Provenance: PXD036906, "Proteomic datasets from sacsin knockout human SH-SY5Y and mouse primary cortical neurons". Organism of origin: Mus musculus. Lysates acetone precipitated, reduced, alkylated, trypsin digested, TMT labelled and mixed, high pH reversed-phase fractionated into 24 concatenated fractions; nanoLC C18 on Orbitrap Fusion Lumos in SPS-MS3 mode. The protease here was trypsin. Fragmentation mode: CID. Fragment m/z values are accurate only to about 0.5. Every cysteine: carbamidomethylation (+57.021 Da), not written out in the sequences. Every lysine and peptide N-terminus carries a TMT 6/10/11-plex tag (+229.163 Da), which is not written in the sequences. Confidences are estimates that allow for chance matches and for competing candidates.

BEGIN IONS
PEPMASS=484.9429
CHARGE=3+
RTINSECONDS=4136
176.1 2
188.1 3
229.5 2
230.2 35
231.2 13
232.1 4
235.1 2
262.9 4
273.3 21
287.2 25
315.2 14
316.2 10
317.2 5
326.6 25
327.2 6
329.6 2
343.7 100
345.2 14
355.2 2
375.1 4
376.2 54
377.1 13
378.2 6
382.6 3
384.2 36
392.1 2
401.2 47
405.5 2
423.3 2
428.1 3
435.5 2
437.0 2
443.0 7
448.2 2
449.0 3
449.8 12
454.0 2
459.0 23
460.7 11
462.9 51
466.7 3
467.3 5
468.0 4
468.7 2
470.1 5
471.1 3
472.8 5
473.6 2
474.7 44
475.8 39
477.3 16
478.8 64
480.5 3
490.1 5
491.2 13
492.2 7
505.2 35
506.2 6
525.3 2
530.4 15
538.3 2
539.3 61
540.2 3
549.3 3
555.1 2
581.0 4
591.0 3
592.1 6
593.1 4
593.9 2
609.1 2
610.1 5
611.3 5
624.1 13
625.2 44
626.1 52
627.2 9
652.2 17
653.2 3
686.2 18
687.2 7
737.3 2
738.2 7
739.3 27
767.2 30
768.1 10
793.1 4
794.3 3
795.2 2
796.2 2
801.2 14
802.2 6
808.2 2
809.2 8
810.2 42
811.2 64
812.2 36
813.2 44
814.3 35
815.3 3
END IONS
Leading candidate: M(+15.99)EPVVFEK
Confidence: 0.85
Modified residues: oxidation on M1
Error: -2.1 ppm
Cleavages seen: 2 of 7
Protein match: Stromal membrane-associated protein 2 (Smap2, Q7TN29)
Position in protein: 153-160
Identified fragments:
* 326.6 = y(3) 2+
* 376.2 = y(1) or y(4) 2+
* 401.2 = b(5) 2+
* 474.7 = b(6) 2+ or y(6) 2+
* 505.2 = y(2)
* 539.3 = b(7) 2+ or y(7) 2+
* 652.2 = y(3)
* 653.2 = y(3) 13C